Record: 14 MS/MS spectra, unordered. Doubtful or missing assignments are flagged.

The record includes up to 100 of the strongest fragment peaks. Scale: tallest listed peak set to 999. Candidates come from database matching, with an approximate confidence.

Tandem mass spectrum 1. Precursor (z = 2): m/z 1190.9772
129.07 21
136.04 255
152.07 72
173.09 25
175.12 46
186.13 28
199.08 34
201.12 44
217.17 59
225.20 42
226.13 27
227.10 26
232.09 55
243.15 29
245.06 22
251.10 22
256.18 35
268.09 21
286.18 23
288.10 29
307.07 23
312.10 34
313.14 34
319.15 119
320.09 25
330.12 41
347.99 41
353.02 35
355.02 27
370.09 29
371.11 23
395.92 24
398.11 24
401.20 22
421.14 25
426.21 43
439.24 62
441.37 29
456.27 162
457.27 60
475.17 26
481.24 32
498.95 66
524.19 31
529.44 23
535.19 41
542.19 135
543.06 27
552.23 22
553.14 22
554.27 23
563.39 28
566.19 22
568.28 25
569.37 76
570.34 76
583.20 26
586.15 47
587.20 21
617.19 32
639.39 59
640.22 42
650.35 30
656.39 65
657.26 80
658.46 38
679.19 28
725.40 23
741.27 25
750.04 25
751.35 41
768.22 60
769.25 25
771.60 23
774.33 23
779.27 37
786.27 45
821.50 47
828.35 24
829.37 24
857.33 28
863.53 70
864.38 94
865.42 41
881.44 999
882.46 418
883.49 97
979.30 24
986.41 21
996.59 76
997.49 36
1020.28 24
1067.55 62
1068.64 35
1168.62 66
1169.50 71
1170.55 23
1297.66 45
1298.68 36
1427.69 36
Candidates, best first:
#1 AESES(ph)DGQAEETADPQSLHSGR, 0.90
#2 AES(ph)ESDGQAEETADPQSLHSGR, 0.10
Matched intensity: 51%
Protein: Eukaryotic translation initiation factor 4 gamma 3 (Eif4g3, Q80XI3)
Organism: Mus musculus
Precursor neutral mass: 2379.940 Da
What each peak is, taking the likeliest candidate:
173.09  a2
175.12  y1
201.12  b2
232.09  y2
288.10  b3
319.15  y3
439.24  y4-NH3
456.27  y4
457.27  y4 13C
566.19  b5-H2O
569.37  y5
639.39  y6-NH3
656.39  y6
786.27  b8-H3PO4
857.33  b9-H3PO4
863.53  y8-H2O
864.38  y8-NH3
865.42  y8-NH3 13C
881.44  y8
882.46  y8 13C
986.41  b10-H3PO4
996.59  y9
997.49  y9 13C
1067.55  y10
1068.64  y10 13C
1168.62  y11
1297.66  y12
1298.68  y12 13C

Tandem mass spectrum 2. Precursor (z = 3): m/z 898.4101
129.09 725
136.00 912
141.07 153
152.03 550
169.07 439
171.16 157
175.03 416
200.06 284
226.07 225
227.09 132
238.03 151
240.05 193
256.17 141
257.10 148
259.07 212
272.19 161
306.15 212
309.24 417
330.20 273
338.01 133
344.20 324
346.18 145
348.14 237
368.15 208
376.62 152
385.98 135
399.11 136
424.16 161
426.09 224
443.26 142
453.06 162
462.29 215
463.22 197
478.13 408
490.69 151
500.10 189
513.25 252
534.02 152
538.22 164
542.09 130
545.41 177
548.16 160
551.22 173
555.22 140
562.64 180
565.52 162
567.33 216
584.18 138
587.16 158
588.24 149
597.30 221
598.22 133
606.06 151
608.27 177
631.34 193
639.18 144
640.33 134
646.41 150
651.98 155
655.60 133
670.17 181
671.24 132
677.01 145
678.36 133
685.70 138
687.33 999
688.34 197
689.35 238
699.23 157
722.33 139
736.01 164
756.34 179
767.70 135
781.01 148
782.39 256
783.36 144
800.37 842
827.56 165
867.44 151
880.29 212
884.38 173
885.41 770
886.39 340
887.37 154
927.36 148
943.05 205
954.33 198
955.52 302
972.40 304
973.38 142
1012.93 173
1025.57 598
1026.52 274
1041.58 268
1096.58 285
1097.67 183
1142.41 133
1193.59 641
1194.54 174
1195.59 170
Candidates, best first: no peptide assigned
Precursor neutral mass: 2692.208 Da

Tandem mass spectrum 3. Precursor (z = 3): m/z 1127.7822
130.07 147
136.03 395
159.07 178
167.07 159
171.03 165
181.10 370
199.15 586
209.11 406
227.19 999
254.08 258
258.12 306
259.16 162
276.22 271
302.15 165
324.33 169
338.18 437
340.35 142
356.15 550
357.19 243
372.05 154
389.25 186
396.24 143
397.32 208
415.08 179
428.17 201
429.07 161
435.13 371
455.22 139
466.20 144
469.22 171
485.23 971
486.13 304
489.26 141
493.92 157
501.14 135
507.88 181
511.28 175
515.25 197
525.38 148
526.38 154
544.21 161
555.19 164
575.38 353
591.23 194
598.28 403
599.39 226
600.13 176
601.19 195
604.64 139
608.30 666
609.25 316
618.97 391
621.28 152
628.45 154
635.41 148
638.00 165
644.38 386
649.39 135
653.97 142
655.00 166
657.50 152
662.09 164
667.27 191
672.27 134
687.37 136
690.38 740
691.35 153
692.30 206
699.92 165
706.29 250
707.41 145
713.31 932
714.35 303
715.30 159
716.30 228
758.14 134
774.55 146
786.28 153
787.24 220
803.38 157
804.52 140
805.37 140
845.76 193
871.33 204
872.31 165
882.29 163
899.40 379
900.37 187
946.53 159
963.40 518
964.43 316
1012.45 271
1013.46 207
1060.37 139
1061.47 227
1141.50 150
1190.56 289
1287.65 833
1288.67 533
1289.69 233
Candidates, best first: unidentified
Precursor neutral mass: 3380.325 Da

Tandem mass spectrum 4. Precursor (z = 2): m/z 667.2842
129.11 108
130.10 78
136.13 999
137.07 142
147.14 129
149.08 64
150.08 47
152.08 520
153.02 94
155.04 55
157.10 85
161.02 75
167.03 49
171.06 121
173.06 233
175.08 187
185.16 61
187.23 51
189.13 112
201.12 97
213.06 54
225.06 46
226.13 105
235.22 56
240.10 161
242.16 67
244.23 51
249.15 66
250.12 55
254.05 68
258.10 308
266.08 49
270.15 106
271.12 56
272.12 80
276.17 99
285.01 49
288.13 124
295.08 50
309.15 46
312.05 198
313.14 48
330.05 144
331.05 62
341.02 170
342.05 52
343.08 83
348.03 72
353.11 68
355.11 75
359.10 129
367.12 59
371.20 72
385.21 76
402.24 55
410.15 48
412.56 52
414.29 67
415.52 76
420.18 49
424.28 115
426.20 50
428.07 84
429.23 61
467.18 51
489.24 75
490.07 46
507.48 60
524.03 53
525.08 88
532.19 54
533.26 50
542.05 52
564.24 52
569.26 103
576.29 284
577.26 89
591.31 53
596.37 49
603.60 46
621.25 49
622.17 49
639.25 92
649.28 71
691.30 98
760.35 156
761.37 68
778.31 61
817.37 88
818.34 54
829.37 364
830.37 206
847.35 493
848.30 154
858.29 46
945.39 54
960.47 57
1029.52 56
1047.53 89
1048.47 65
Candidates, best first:
#1 TSSLSS(ph)DSSNLR, 0.85
#2 TSSLS(ph)SDSSNLR, 0.15
Matched intensity: 31%
Protein: Dysbindin domain-containing protein 2 (Dbndd2, Q9CRD4)
Organism: Mus musculus
Precursor neutral mass: 1332.554 Da
What each peak is, taking the likeliest candidate:
157.10  y1-H2O
161.02  a2
171.06  b2-H2O
175.08  y1
189.13  b2
258.10  b3-H2O
270.15  y2-H2O
276.17  b3
288.13  y2
371.20  b4-H2O
385.21  y3-NH3
402.24  y3
424.28  y8-H3PO4++
489.24  y4
576.29  y5
577.26  y5 13C
691.30  y6
760.35  y7-H3PO4
761.37  y7-H3PO4 13C
847.35  y8-H3PO4
848.30  y8-H3PO4 13C
858.29  y7
945.39  y8
960.47  y9-H3PO4
1047.53  y10-H3PO4
1048.47  y10-H3PO4 13C

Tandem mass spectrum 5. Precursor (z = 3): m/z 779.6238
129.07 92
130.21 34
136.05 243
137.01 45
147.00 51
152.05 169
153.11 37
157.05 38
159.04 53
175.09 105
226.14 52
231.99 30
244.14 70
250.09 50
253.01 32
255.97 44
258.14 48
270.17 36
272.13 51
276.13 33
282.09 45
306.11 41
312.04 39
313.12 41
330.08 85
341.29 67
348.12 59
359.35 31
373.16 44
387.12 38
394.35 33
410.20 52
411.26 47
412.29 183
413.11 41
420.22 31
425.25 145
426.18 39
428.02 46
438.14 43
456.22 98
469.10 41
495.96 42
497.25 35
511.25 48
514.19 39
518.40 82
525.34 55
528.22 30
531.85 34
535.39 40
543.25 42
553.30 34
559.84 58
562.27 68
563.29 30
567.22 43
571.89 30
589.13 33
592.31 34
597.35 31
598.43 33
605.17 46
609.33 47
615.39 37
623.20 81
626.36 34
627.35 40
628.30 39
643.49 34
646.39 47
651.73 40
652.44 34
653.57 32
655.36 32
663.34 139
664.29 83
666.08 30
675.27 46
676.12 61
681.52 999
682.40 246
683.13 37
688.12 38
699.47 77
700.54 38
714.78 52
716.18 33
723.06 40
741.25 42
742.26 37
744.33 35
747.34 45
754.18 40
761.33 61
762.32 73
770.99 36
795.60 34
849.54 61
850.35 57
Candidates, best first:
#1 REEQT(ph)DT(ph)S(ph)DGESVTHHIR, 0.85
#2 REEQT(ph)DTS(ph)DGES(ph)VTHHIR, 0.10
Matched intensity: 14%
Protein: Guanine nucleotide-binding protein-like 1 (Gnl1, P36916)
Organism: Mus musculus
Precursor neutral mass: 2335.850 Da
What each peak is, taking the likeliest candidate:
129.07  a1
175.09  y1
258.14  a2
425.25  y3
426.18  y3 13C
518.40  y9++
543.25  b4
562.27  y4
563.29  y4 13C
663.34  y5
762.32  y6
849.54  y7

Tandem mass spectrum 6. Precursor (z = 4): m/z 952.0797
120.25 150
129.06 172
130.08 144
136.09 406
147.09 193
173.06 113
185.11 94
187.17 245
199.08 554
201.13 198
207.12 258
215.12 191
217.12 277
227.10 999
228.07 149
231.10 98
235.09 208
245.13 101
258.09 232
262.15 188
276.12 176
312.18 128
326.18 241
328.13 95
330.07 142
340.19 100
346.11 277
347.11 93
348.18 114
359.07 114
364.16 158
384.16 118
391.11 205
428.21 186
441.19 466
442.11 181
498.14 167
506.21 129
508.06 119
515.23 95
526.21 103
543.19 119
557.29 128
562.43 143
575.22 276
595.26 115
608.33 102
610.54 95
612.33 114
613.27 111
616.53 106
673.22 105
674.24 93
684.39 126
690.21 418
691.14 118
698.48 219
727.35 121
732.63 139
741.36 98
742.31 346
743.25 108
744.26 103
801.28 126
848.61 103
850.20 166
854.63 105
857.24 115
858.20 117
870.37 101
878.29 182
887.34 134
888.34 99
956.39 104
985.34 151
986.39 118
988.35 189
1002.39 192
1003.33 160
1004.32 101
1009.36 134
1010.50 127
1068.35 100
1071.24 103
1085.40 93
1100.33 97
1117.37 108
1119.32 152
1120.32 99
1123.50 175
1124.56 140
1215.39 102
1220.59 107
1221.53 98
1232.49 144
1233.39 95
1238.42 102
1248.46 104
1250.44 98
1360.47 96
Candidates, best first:
#1 FSEMMDHMGGDEDVDLPEVDGADDDS(ph)QDS(ph)DDEK, 0.98
Matched intensity: 26%
Protein: Prostaglandin E synthase 3 (Ptges3, Q9R0Q7)
Organism: Mus musculus
Precursor neutral mass: 3804.290 Da
What each peak is:
129.06  y1-H2O
147.09  y1
207.12  a2
217.12  b2-H2O
235.09  b2
276.12  y2
364.16  b3
391.11  y3
506.21  y4
562.43  b10++
575.22  y5-H3PO4
673.22  y5
684.39  b12++
690.21  y6-H3PO4
691.14  y6-H3PO4 13C
741.36  b6
878.29  b7
985.34  y8-H3PO4
986.39  y8-H3PO4 13C
1009.36  b8
1100.33  y9-H3PO4
1123.50  b10
1124.56  b10 13C
1215.39  y10-H3PO4
1238.42  b11

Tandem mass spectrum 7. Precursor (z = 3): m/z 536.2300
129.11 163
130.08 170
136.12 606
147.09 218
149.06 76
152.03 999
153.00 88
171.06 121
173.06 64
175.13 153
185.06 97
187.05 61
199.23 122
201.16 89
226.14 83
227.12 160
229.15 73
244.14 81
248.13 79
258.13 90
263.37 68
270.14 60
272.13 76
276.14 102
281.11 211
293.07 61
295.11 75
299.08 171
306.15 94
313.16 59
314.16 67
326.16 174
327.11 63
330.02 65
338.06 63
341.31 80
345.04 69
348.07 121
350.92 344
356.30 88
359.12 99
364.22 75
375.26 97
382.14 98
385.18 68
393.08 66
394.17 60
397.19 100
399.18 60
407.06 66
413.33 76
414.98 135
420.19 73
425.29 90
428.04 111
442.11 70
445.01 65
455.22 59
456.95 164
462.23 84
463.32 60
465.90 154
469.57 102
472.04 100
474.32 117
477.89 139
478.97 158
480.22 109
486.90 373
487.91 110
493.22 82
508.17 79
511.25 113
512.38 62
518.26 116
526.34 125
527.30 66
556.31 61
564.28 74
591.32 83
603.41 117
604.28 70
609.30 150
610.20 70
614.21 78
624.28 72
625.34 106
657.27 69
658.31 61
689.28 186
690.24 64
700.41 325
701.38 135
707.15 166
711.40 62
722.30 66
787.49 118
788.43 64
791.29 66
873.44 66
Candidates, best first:
#1 RSS(ph)S(ph)ELSPEVVEK, 0.65
#2 RS(ph)S(ph)SELSPEVVEK, 0.20
#3 RS(ph)SS(ph)ELSPEVVEK, 0.15
Protein: Serine/arginine repetitive matrix protein 2 (Srrm2, Q8BTI8)
Organism: Mus musculus
Precursor neutral mass: 1605.668 Da
What each peak is, taking the likeliest candidate:
129.11  a1 or y1-H2O
147.09  y1
226.14  b2-H2O
227.12  b2-NH3
244.14  b2
258.13  y2-H2O
276.14  y2
313.16  b3-H3PO4
350.92  y6++
375.26  y3
393.08  b3-H2O
474.32  y4
518.26  b9-H3PO4++
603.41  y5
700.41  y6
701.38  y6 13C
707.15  b5
787.49  y7
788.43  y7 13C

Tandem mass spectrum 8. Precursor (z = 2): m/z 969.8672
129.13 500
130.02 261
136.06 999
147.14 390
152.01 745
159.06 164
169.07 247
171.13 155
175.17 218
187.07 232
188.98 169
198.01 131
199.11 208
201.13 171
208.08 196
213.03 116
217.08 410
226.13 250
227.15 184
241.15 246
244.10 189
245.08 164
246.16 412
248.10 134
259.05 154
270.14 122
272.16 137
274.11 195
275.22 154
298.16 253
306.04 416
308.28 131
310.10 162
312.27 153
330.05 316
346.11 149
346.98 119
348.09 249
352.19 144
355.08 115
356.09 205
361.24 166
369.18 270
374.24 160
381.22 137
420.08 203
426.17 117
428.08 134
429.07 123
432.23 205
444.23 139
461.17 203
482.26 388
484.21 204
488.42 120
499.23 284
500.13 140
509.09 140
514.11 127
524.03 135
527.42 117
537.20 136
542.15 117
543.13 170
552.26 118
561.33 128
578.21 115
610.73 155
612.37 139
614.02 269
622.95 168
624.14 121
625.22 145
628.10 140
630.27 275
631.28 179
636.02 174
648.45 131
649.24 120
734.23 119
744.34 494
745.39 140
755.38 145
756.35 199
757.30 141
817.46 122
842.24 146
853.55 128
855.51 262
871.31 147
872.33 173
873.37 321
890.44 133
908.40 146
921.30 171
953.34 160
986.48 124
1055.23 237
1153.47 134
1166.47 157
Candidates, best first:
#1 VSEEDQS(ph)LENS(ph)EADVK, 0.85
#2 VS(ph)EEDQSLENS(ph)EADVK, 0.15
Matched intensity: 22%
Protein: ATP-binding cassette sub-family A member 2 (Abca2, P41234)
Organism: Mus musculus
Precursor neutral mass: 1937.720 Da
What each peak is, taking the likeliest candidate:
129.13  y1-H2O
147.14  y1
159.06  a2
169.07  b2-H2O
187.07  b2
246.16  y2
298.16  b3-H2O
361.24  y3
432.23  y4
542.15  b5-H2O
561.33  y5
630.27  y6-H3PO4
744.34  y7-H3PO4
745.39  y7-H3PO4 13C
842.24  y7
873.37  y8-H3PO4
986.48  y9-H3PO4
1153.47  y10-H3PO4

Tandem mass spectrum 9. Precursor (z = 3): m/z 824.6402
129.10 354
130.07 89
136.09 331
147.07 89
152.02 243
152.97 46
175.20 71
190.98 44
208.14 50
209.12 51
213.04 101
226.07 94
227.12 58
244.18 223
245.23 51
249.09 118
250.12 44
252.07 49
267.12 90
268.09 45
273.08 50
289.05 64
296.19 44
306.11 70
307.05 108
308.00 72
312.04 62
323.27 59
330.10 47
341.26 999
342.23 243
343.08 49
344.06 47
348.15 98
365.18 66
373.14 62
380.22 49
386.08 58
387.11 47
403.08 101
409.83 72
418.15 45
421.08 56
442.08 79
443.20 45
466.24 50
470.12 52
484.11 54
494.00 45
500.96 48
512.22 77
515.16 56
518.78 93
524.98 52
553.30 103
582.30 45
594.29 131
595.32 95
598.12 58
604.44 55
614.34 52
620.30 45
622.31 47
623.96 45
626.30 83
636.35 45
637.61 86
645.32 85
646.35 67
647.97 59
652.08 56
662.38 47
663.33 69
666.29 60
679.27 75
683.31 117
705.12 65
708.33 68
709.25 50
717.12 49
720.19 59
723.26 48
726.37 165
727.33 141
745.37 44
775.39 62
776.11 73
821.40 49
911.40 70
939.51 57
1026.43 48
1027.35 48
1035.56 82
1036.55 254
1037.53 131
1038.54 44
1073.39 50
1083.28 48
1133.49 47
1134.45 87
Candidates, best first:
#1 TGSEHNGPMDGQS(ph)GSETS(ph)PDPPK, 0.90
#2 TGSEHNGPMDGQSGS(ph)ETS(ph)PDPPK, 0.05
Matched intensity: 27%
Protein: Heat shock 70 kDa protein 4L (Hspa4l, P48722)
Organism: Mus musculus
Precursor neutral mass: 2470.899 Da
What each peak is, taking the likeliest candidate:
129.10  y1-H2O
147.07  y1
244.18  y2
323.27  y3-H2O
341.26  y3
512.22  b5
553.30  y5
582.30  y11-H3PO4++
622.31  y6-H3PO4
626.30  b6
666.29  b7-NH3
683.31  b7
821.40  y7
939.51  y9-H3PO4
1026.43  b10

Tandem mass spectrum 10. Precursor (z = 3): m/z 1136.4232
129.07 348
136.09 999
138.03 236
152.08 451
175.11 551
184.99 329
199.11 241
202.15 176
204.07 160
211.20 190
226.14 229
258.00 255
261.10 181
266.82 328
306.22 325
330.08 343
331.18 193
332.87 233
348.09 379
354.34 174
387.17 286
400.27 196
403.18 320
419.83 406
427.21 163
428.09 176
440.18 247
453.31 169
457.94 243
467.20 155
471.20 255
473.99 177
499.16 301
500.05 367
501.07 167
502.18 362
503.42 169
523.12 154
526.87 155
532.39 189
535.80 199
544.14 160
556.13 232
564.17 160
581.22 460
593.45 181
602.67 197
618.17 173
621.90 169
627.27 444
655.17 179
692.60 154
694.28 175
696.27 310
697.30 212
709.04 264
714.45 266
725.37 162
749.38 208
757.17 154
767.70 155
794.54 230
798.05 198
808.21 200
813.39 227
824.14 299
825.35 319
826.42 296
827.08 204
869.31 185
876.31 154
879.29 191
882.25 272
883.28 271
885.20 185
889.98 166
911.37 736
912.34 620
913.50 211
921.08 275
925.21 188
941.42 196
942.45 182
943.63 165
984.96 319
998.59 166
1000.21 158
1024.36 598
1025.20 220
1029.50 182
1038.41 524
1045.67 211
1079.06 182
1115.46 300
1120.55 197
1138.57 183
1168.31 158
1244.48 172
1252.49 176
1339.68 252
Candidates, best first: unidentified
Precursor neutral mass: 3406.248 Da

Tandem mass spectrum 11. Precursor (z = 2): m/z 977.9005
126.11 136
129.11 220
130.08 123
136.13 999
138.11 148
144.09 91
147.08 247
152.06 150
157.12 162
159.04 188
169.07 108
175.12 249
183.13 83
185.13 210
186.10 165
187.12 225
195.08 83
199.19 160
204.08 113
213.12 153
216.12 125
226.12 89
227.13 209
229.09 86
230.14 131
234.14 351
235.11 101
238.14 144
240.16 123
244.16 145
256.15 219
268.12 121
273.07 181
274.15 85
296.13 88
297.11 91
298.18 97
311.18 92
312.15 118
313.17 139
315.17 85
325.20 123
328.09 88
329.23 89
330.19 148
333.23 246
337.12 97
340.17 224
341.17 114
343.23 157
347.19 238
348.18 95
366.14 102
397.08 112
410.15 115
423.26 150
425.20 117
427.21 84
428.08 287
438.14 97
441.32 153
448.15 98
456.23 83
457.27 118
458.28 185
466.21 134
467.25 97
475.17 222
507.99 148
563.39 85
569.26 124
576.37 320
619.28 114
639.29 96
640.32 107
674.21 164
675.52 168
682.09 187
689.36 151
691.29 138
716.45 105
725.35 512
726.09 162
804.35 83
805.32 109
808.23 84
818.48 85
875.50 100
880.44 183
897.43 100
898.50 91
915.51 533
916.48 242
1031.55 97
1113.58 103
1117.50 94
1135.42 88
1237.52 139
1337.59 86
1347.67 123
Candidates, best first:
#1 VSSSSS(ph)ES(ph)EPELTQLSK, 0.20
#2 VSSS(ph)S(ph)SESEPELTQLSK, 0.15
#3 VSS(ph)SS(ph)SESEPELTQLSK, 0.10
#4 VSSS(ph)SS(ph)ESEPELTQLSK, 0.10
Precursor neutral mass: 1953.786 Da
What each peak is, taking the likeliest candidate:
129.11  y1-H2O
147.08  y1
159.04  a2
169.07  b2-H2O
187.12  b2
216.12  y2-H2O
234.14  y2
256.15  b3-H2O
274.15  b3
329.23  y3-H2O
330.19  y3-NH3
333.23  a4
343.23  b4-H2O
347.19  y3
448.15  b5
457.27  y4-H2O
458.28  y4-NH3 or y8++
475.17  y4
576.37  y5
689.36  y6
818.48  y7
915.51  y8
916.48  y8 13C
1113.58  y10-H3PO4

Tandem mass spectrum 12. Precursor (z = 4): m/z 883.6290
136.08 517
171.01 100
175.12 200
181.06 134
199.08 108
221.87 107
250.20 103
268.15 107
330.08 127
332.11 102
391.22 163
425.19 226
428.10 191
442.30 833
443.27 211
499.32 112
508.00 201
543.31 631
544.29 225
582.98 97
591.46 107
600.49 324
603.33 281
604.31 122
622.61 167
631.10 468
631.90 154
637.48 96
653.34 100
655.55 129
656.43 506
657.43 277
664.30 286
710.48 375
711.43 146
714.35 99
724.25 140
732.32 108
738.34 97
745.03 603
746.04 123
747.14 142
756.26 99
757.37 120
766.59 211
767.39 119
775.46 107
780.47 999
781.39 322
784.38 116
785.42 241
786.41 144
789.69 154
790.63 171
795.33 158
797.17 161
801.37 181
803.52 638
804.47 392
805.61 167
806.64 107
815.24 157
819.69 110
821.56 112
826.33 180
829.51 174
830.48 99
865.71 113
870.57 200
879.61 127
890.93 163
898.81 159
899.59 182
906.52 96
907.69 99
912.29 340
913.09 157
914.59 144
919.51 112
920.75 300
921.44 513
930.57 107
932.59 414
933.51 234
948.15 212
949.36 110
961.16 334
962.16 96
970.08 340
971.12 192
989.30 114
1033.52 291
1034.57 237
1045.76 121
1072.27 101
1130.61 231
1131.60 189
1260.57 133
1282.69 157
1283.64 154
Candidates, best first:
#1 FSRPDESSQNRDS(ph)APTT(ph)PTS(ph)PTEFLTPGLR, 0.55
#2 FSRPDESSQNRDS(ph)APT(ph)TPTS(ph)PTEFLTPGLR, 0.10
#3 FSRPDESSQNRDS(ph)APTTPT(ph)S(ph)PTEFLTPGLR, 0.05
Precursor neutral mass: 3530.487 Da
What each peak is, taking the likeliest candidate:
175.12  y1
221.87  y4++
391.22  b3
442.30  y4
443.27  y4 13C
543.31  y5
544.29  y5 13C
600.49  y11-H3PO4++
603.33  b5
604.31  b5 13C
656.43  y6
657.43  y6 13C
710.48  b12++
714.35  b6-H2O
732.32  b6
745.03  b13-H3PO4++
780.47  b14-H3PO4++
803.52  y7
804.47  y7 13C
906.52  b8
919.51  b16-H2O++
932.59  y8
933.51  y8 13C
970.08  b17-H3PO4++
1033.52  y9
1130.61  y10
1131.60  y10 13C

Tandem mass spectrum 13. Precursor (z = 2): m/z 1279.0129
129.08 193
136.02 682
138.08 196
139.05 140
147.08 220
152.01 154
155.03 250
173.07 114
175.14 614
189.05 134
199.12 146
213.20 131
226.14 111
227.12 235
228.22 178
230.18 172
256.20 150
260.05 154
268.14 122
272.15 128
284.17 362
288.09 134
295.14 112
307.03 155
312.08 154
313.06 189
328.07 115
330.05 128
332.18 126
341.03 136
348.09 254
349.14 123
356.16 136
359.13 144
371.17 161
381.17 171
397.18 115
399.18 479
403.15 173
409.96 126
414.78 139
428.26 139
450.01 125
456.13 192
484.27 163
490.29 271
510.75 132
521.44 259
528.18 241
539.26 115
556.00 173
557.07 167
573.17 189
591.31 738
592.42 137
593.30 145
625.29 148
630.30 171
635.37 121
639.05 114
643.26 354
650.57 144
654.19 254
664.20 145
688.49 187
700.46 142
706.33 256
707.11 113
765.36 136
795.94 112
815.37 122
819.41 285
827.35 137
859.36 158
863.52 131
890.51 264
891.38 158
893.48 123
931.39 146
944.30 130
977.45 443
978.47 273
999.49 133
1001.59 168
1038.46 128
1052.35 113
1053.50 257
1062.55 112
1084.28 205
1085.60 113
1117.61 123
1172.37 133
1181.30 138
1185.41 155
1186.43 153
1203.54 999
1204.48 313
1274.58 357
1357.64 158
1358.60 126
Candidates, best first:
#1 TGPGEDEDGEDT(ph)APESALDTSLDR, 0.95
Matched intensity: 34%
Protein: Inverted formin-2 (Inf2, Q0GNC1)
Organism: Mus musculus
Precursor neutral mass: 2556.011 Da
What each peak is:
175.14  y1
256.20  b3
272.15  y2-H2O
295.14  b4-H2O
313.06  b4
403.15  y3
490.29  y4
539.26  b6-H2O
591.31  y5
592.42  y5 13C
706.33  y6
819.41  y7
890.51  y8
891.38  y8 13C
977.45  y9
978.47  y9 13C
1084.28  b11-H2O
1185.41  b12-H3PO4
1203.54  y11
1204.48  y11 13C
1274.58  y12
1357.64  y13-H3PO4
1358.60  y13-H3PO4 13C

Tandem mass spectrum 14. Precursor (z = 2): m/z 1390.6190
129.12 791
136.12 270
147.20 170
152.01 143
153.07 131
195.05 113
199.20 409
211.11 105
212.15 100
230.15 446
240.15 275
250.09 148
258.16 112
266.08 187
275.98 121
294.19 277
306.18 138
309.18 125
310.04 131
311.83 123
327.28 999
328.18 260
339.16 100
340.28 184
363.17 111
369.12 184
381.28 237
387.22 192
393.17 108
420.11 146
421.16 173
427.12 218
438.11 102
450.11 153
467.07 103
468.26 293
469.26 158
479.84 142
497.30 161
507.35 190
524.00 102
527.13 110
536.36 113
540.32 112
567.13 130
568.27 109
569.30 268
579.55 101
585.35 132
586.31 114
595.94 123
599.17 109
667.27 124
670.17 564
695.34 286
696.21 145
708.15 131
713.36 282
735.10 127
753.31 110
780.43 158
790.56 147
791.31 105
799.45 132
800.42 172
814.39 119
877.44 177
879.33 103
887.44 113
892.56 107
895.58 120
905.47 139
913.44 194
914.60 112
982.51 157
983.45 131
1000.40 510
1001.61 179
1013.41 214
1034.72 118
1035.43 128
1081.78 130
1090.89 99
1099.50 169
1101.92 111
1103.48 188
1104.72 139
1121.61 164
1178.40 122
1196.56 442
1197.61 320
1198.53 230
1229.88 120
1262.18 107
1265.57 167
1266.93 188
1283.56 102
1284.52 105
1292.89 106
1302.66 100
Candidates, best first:
#1 EKEPTKPLES(ph)PTS(ph)PVSNETTSSFK, 0.40
#2 EKEPTKPLES(ph)PT(ph)SPVSNETTSSFK, 0.30
#3 EKEPTKPLESPT(ph)S(ph)PVSNETTSSFK, 0.25
Protein: A-kinase anchor protein 12 (Akap12, Q9WTQ5)
Organism: Mus musculus
Precursor neutral mass: 2779.223 Da
What each peak is, taking the likeliest candidate:
129.12  y1-H2O
147.20  y1
230.15  a2
240.15  b2-H2O
258.16  b2
294.19  y2
363.17  y3-H2O
369.12  b3-H2O
381.28  y3
387.22  b3
468.26  y4
569.30  y5
585.35  b5
670.17  y6
695.34  b6-H2O
696.21  b6-H2O 13C
713.36  b6
799.45  y7
895.58  a8
905.47  b8-H2O
913.44  y8
914.60  y8 13C
1000.40  y9
1099.50  y10
1121.61  b10-H3PO4
1196.56  y11
1197.61  y11 13C
1262.18  y22++
1265.57  y12-H3PO4

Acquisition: Sample organism: Mus musculus. Instrument used: Orbitrap Fusion Lumos. Fragment m/z values are accurate only to about 0.5.